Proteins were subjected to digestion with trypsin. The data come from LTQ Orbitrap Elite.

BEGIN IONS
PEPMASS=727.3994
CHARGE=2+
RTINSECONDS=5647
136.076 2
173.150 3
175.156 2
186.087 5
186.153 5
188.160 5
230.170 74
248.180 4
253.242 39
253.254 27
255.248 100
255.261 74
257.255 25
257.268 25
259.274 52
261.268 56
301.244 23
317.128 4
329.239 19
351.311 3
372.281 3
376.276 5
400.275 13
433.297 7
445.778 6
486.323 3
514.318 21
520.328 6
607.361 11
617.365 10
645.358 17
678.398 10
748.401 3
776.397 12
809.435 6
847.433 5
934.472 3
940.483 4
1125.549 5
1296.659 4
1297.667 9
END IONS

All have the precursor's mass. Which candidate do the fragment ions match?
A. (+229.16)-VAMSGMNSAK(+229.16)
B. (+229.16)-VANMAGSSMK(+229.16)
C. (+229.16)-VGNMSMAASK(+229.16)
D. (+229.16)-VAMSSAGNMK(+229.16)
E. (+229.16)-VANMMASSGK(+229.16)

Option E, (+229.16)-VANMMASSGK(+229.16).

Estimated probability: 0.99
Ions assigned:
- y(1), 376.276
- y(2), 433.297
- y(3), 520.328
- y(4), 607.361
- y(5), 678.398
- y(6), 809.435
- y(7), 940.483
- y(9), 1125.549
- b(1), 329.239
- b(2), 400.275
- b(3), 514.318
- b(4), 645.358
- b(5), 776.397
- b(6), 847.433
- b(7), 934.472
- a(1), 301.244
- a(2), 372.281
- a(3), 486.323
- a(4), 617.365
- a(5), 748.401
- int. ANM, 317.128
- cleaved tag, 230.170